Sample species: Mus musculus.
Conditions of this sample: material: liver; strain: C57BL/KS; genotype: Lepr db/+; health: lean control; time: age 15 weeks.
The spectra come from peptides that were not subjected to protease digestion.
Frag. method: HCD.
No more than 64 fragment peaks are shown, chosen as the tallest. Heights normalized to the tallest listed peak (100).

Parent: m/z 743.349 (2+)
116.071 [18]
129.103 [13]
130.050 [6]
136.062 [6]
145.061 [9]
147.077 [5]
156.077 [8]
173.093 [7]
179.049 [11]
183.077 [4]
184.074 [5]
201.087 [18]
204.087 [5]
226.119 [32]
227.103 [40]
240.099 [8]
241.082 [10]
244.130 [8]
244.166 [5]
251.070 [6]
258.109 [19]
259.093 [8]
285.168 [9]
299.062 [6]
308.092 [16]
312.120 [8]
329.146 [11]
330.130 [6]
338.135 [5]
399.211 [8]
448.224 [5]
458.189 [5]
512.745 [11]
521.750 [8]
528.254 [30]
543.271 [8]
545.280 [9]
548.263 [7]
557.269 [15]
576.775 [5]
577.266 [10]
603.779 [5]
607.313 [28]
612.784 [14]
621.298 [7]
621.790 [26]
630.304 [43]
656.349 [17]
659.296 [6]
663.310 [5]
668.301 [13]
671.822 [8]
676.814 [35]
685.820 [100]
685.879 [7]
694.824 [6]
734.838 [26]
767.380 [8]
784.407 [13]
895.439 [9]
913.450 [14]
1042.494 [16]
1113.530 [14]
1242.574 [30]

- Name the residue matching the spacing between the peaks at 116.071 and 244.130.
  They sit 128.059 apart, and that matches glutamine (Q) (residue mass 128.059).

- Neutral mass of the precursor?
  It is 1484.683 Da, since (m/z − 1.00728) × 2 gives that value.

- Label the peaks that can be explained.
  116.071 [y1] | 173.093 [internal-EA-CO] | 183.077 [internal-EA-H2O] | 201.087 [internal-EA] | 226.119 [y2-H2O] | 227.103 [y2-NH3] | 240.099 [internal-QE-H2O] | 241.082 [internal-EE-H2O] | 244.130 [y2] | 258.109 [internal-QE] | 259.093 [internal-EE] | 285.168 [b2] | 312.120 [internal-EEA-H2O] | 329.146 [internal-AEQ] | 330.130 [internal-EEA] | 399.211 [b3] | 448.224 [b7-H2O^2] | 458.189 [internal-QEEA] | 512.745 [b8-H2O^2] | 521.750 [b8^2] | 528.254 [b4] | 548.263 [b9-H2O^2] | 557.269 [b9^2] | 612.784 [b10-H2O^2] | 621.790 [b10^2] | 656.349 [b5] | 676.814 [b11-H2O^2] | 685.820 [b11^2] | 734.838 [precursor-NH3^2] | 767.380 [b6-NH3] | 784.407 [b6] | 895.439 [b7-H2O] | 913.450 [b7] | 1042.494 [b8] | 1113.530 [b9] | 1242.574 [b10]

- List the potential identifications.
  RQNEKQEEAEQP
Assignment confidence: almost certain, 99%

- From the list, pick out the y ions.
  y1 and y2.

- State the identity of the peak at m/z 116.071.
  The peak at m/z 116.071 is the ion y1, which here means the last residue (P), charge 1+.